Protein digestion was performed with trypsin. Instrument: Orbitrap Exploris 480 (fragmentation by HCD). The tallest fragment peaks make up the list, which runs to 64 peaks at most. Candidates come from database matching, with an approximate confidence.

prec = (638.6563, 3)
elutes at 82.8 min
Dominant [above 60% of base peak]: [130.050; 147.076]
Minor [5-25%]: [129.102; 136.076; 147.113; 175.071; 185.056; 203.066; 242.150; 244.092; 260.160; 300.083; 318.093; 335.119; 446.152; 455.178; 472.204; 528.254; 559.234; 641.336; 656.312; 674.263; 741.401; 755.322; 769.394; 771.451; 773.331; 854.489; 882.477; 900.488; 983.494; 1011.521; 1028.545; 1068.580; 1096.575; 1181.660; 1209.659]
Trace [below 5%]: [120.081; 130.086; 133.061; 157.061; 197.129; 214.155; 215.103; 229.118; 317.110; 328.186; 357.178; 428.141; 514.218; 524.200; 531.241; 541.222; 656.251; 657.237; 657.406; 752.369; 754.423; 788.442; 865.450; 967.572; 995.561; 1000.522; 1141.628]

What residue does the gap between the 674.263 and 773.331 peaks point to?
The residue mass of valine (V) is 99.068, which matches the gap of 99.068.

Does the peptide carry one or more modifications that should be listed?
Modifications to report: none.

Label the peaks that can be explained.
| m/z | ion |
|---|---|
| 147.076 | y(1) |
| 260.160 | y(2) |
| 657.406 | y(5) |
| 771.451 | y(6) |
| 900.488 | y(7) |
| 1028.545 | y(8) |
| 1141.628 | y(9) |
| 203.066 | b(2) |
| 318.093 | b(3) |
| 446.152 | b(4) |
| 559.234 | b(5) |
| 674.263 | b(6) |
| 773.331 | b(7) |
| 130.050 | y(1)-NH3 |
| 242.150 | y(2)-H2O |
| 754.423 | y(6)-NH3 |
| 882.477 | y(7)-H2O |
| 1011.521 | y(8)-NH3 |
| 185.056 | b(2)-H2O |
| 300.083 | b(3)-H2O |
| 428.141 | b(4)-H2O |
| 541.222 | b(5)-H2O |
| 656.251 | b(6)-H2O |
| 657.237 | b(6)-NH3 |
| 755.322 | b(7)-H2O |
| 175.071 | a(2) |
| 531.241 | a(5) |
| 215.103 | int. DV |
| 229.118 | int. LD |
| 244.092 | int. DQ |
| 328.186 | int. LDV |
| 357.178 | int. DQL |
| 472.204 | int. DQLD |
| 528.254 | int. QENR |

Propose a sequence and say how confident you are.
#1 DSDQLDVIQENRQLLQ, 99%

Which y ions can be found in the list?
y1, y2, y5, y6, y7, y8 and y9.

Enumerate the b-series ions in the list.
b2, b3, b4, b5, b6 and b7.

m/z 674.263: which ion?
You are looking at b(6) at m/z 674.263, which corresponds to the first 6 residues (DSDQLD), charge 1+.

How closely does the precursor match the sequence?
Calculation gives m/z 638.6570, hence an error of -1.0 ppm.